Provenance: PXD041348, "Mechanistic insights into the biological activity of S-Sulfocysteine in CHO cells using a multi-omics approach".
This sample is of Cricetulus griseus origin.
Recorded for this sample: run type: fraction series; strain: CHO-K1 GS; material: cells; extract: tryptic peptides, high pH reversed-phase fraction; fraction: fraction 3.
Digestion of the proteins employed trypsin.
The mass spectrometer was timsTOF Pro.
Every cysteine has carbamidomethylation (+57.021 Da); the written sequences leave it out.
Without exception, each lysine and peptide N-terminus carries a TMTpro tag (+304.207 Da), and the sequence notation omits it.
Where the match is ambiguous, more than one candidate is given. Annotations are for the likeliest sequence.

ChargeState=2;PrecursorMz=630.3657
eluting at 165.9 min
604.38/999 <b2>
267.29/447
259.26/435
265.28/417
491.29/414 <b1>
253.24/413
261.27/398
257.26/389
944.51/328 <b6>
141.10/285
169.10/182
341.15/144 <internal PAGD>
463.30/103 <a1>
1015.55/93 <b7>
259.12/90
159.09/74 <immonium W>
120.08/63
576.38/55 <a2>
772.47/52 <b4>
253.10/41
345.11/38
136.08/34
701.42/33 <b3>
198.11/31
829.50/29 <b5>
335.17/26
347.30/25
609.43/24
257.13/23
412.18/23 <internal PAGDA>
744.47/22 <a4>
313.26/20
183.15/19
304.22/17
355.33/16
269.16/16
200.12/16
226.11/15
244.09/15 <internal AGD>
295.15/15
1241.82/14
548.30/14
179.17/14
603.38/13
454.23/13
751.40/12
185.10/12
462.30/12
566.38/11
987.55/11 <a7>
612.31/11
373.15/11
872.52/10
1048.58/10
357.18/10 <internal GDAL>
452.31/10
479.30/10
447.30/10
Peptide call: WLPAGDALL (0.99)
Chemical formula: C54[13C]7H95N11[15N]2O15 | Theoretical neutral mass: 1258.7246 Da | Cleavage: one end was not made by the enzyme | Order taken from the database: none